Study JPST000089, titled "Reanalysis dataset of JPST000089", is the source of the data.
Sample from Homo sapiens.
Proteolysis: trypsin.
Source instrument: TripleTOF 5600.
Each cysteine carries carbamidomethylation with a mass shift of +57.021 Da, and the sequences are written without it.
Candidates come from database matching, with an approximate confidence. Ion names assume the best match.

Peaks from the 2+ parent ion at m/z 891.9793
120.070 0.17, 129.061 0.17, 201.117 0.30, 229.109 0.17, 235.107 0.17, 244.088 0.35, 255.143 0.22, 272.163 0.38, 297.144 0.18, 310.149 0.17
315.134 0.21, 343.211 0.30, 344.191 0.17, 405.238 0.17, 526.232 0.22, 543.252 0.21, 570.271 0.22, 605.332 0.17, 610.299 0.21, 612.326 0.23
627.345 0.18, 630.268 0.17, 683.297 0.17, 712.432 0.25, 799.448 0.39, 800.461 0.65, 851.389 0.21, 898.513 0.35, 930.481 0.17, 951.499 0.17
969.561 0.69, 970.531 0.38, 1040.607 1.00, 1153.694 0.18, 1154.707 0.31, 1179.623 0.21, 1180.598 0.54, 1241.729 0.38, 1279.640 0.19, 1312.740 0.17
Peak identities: 343.21 = y3, 799.45 = y7, 898.51 = y8, 969.56 = y9, 1040.61 = y10, 1153.69 = y11, 543.25 = b5, 630.27 = b6, 255.14 = y2-NH3, 272.16 = internal ASL, 315.13 = internal DQA
Match: DLDQASLAAVSQQLAPR (prob. 90%)
PTMs: none; Calculated mass: 1781.9272 Da; Mass error: +9.5 ppm; Backbone bonds with an ion: 7 of 16; Measured neutral mass: 1781.944 Da